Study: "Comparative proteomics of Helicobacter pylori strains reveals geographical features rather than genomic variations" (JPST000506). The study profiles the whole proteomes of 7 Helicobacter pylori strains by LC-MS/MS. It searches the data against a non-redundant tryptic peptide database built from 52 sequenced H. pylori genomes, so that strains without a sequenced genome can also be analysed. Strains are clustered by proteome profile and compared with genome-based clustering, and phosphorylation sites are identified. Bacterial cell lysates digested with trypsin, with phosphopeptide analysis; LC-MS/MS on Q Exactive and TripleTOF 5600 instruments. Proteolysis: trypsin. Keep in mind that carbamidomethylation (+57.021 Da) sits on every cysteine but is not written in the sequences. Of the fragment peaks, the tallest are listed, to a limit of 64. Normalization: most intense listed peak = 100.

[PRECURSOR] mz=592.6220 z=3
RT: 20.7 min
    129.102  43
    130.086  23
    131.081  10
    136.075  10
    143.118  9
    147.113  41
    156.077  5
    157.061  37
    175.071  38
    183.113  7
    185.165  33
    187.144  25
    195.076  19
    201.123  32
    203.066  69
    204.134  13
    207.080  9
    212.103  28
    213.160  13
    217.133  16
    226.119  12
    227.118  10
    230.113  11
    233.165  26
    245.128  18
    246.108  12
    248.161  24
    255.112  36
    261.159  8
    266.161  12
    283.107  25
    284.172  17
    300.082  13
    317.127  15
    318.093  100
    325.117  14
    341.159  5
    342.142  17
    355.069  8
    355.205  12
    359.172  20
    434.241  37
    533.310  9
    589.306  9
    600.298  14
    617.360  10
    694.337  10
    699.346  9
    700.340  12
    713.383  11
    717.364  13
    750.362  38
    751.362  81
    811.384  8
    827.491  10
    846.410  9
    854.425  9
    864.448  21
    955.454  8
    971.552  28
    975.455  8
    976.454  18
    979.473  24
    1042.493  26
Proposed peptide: NPFIFDTSHQAYAHK (0.99)
Molecular formula: C82H114N22O23
Monoisotopic mass: 1774.8427 Da
Error: +0.8 ppm
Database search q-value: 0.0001
Protein match: 1-deoxy-D-xylulose-5-phosphate synthase (dxs, O25121)
Protein positions: 62-76
Species: Helicobacter pylori
Peak annotations:
129.102 → y1-18
130.086 → y1-17
136.075 → imm Y
147.113 → y1
195.076 → b2-17
212.103 → b2
266.161 → y2-18
284.172 → y2
341.159 → b3-18
342.142 → b3-17
355.205 → y3
359.172 → b3
589.306 → y5
700.340 → y6-17
717.364 → y6
854.425 → y7
1042.493 → y9